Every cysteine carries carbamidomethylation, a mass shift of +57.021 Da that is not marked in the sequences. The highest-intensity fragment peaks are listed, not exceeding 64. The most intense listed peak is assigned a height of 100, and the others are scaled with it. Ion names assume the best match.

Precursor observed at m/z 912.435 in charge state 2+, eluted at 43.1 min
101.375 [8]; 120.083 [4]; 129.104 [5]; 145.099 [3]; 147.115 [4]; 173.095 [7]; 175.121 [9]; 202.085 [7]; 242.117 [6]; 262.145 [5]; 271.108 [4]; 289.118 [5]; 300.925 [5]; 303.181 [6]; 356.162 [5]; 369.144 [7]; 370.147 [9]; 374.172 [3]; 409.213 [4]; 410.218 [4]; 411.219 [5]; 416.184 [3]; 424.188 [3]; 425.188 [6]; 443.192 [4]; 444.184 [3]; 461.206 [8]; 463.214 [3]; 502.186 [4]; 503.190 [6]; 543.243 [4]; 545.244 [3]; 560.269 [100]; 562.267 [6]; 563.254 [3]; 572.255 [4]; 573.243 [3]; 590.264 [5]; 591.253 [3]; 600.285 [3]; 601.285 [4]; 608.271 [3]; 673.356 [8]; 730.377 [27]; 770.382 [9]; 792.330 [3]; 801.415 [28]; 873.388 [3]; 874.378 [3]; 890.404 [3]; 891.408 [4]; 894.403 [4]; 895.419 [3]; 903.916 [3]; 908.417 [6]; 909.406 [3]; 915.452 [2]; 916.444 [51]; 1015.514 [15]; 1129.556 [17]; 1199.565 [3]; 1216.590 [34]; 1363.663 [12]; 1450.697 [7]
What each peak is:
175.12: y1
303.18: y3
463.21: y4
560.27: y5
673.36: y6
730.38: y7
801.42: y8
916.44: y9
1015.51: y10
1129.56: y11
1216.59: y12
1363.66: y13
1450.70: y14
173.10: b2
374.17: b4
461.21: b5
608.27: b6
908.42: b9
543.24: y5-NH3
1199.57: y12-NH3
600.29: y12-NH3^2+
242.12: b3-H2O
356.16: b4-H2O
443.19: b5-H2O
590.26: b6-H2O
591.25: b6-NH3
792.33: b8-NH3
145.10: a2
903.92: parent-NH3^2+
202.09: internal SN
271.11: internal SNS-H2O
289.12: internal SNS
416.18: internal SNVN[+0.9840]
120.08: imm F
Best hit: ATSNSFSNVN[+0.9840]AGLPCGAR (0.99)
Calculated monoisotopic mass: 1822.8268 Da
Intensity explained: 75%
Bond coverage: 14 of 17
Neutral mass: 1822.855 Da
Residues whose order the peaks leave open: A1-T2, S3-N4, G16-A17

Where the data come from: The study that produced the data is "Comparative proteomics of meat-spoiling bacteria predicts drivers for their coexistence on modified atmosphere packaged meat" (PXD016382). The sample: material: bacterial cells; medium: meat simulation medium; time: exponential growth phase. The protein sample was treated with trypsin for digestion. Fragmentation: HCD; instrument: Q Exactive HF-X.